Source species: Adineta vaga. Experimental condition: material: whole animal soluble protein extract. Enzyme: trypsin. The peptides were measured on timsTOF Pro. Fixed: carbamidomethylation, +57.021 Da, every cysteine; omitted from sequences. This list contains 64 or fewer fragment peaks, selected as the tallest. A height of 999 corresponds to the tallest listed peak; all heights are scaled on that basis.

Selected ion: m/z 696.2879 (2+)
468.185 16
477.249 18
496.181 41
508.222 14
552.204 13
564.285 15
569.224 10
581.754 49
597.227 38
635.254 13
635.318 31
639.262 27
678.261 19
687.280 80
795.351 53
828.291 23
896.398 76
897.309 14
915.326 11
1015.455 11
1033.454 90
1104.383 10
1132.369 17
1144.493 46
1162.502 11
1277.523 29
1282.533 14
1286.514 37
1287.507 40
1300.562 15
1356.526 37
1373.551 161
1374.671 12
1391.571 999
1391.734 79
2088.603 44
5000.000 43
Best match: NDEHTCASGCLK
P(correct): 50%
Competing matches: NDEHTCASGCIK (50%)
Observed mass: 1390.561 Da
Ion assignments (first sequence):
468.185: a4
477.249: y4
496.181: b4
508.222: y9-H2O^2+
564.285: y5
581.754: y10^2+
597.227: b5
635.318: y6
639.262: y11^2+
687.280: precursor-H2O^2+
795.351: y7
828.291: b7
896.398: y8
897.309: b8-H2O
915.326: b8
1015.455: y9-H2O
1033.454: y9
1104.383: a10
1132.369: b10
1144.493: y10-H2O
1162.502: y10
1277.523: y11
1391.571: precursor